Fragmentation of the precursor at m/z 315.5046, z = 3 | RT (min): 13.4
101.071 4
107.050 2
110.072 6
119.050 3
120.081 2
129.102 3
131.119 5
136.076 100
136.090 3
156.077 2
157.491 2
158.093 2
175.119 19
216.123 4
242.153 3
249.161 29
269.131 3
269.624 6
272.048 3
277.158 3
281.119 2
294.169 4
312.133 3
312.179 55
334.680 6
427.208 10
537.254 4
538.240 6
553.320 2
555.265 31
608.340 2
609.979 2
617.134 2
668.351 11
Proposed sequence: LYLQDHR [0.99]
Modifications: none
Mass error: +4.7 ppm
Intensity explained: 89%
Backbone bonds with an ion: 5 of 6
Protein match: ARS-binding factor 2, mitochondrial (ABF2, Q02486)
Position in protein: 52-58
Measured neutral mass: 943.492 Da
Peak labels:
101.071 4 Q immonium
107.050 2 ?
110.072 6 H immonium
119.050 3 ?
120.081 2 ?
129.102 3 ?
131.119 5 ?
136.076 100 Y immonium
136.090 3 ?
156.077 2 ?
157.491 2 ?
158.093 2 y1-NH3+
175.119 19 y1+
216.123 4 ?
242.153 3 int(LQ)
249.161 29 a2+
269.131 3 y4-H2O++
269.624 6 y4-NH3++
272.048 3 ?
277.158 3 b2+
281.119 2 ?
294.169 4 y2-H2O+
312.133 3 ?
312.179 55 y2+
334.680 6 y5++
427.208 10 y3+
537.254 4 y4-H2O+
538.240 6 y4-NH3+
553.320 2 ?
555.265 31 y4+
608.340 2 ?
609.979 2 ?
617.134 2 ?
668.351 11 y5+

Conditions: Species sampled: Saccharomyces cerevisiae. Proteins were digested with trypsin. Fragmentation method: HCD.